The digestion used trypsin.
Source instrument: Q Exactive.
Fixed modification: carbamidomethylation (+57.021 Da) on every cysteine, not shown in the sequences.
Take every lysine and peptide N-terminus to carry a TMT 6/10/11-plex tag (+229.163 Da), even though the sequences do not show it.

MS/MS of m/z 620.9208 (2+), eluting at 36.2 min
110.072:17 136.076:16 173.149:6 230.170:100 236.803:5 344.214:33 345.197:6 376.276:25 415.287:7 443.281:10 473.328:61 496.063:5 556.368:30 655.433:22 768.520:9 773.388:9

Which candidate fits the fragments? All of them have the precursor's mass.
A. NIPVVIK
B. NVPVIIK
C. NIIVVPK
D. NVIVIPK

D
Matched b and y ions stand at 2 for A, 3 for B, 4 for C and 7 for D.

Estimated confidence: 0.99
What each peak is: whole tag at 230.170 | b1 at 344.214 | y1 at 376.276 | a2 at 415.287 | b2 at 443.281 | y2 at 473.328 | b3 at 556.368 | b4 at 655.433 | b5 at 768.520